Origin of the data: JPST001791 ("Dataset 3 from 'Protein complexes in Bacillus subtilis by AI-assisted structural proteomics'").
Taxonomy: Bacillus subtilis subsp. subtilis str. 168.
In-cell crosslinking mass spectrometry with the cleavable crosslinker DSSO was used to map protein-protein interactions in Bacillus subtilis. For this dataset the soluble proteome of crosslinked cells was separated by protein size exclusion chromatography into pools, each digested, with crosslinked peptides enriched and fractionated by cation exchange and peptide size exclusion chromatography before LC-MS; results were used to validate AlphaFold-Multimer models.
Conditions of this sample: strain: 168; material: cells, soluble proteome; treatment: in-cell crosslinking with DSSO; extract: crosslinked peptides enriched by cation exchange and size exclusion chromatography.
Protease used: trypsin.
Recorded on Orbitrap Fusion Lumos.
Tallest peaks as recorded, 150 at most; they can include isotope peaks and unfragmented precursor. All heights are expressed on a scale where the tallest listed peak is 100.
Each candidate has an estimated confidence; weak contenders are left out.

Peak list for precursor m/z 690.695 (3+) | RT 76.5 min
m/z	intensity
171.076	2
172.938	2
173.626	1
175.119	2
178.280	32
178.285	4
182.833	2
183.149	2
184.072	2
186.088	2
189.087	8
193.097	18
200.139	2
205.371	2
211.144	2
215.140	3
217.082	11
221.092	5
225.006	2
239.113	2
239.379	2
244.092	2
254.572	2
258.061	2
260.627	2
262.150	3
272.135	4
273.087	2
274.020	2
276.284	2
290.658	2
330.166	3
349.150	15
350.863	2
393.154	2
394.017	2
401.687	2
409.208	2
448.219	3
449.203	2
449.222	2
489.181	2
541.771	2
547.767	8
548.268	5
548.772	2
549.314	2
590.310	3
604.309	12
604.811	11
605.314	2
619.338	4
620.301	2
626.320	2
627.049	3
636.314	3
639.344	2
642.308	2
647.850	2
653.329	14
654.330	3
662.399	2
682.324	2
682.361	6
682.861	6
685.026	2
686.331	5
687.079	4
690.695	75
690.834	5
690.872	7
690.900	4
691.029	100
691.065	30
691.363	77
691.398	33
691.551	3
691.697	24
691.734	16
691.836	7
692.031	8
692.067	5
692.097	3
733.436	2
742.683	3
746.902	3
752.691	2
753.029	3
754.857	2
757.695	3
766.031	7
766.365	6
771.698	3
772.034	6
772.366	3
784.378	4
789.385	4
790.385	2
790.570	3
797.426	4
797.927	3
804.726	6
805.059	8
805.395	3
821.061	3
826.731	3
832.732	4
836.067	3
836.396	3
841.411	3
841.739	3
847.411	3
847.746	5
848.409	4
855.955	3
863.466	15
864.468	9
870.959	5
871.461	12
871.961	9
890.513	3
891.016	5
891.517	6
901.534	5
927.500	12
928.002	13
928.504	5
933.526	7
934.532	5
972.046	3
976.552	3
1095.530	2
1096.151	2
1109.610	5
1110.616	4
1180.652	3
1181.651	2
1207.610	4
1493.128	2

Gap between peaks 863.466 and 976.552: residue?
A gap of 113.086 fits leucine or isoleucine (L/I), residue mass 113.084.

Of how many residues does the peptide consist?
It contains 17 residues.

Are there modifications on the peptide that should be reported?
No reportable modification.

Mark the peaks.
409.208 → y3 +FDK
653.329 → y5 +PF
863.466 → y7 +PI
976.552 → y8 +L
746.902 → y12²⁺
797.426 → y13²⁺ +T
870.959 → y14²⁺ +F
927.500 → y15²⁺ +L
217.082 → b2 +SE
330.166 → b3 +L
547.767 → b9²⁺
1207.610 → b10 +L
604.309 → b10²⁺
189.087 → a2
685.026 → parent-NH3³⁺
690.695 → parent³⁺
548.268 → b9²⁺ iso1
548.772 → b9²⁺ iso2
604.811 → b10²⁺ iso1
605.314 → b10²⁺ iso2
654.330 → y5 iso1
797.927 → y13²⁺ iso1
864.468 → y7 iso1
928.002 → y15²⁺ iso1
928.504 → y15²⁺ iso2

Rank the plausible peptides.
SELFTHLHELPIPFFDK
Confidence: high, 99%